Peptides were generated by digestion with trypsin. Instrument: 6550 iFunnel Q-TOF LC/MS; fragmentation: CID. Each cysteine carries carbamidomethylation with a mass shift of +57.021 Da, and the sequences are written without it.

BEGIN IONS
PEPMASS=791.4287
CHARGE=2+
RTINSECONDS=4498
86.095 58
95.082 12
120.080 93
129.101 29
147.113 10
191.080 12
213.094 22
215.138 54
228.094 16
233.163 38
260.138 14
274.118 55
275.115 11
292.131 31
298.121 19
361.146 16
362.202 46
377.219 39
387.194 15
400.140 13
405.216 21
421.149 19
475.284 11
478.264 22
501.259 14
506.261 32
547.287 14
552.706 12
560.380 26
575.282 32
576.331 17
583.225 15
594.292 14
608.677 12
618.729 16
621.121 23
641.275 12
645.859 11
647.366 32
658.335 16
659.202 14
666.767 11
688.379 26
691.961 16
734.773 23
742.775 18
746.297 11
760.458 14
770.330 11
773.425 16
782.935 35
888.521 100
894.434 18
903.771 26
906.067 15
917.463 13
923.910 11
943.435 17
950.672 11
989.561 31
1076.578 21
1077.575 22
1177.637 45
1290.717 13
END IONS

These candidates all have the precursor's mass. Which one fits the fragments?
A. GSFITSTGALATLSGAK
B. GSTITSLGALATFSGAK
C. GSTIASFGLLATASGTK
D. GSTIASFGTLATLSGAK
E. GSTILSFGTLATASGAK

Answer: A

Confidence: high
Peak identities: 86.095 L/I immonium, 120.080 F immonium, 129.101 y1-H2O, 147.113 y1, 215.138 internal-IT, 274.118 b3-H2O, 292.131 b3, 362.202 y4, 377.219 a4, 405.216 b4, 475.284 y5, 478.264 a5, 506.261 b5, 575.282 b6-H2O, 576.331 y6, 645.859 y14++, 647.366 y7, 760.458 y8, 888.521 y10, 917.463 b10-H2O, 989.561 y11, 1076.578 y12, 1077.575 y12 isotope, 1177.637 y13, 1290.717 y14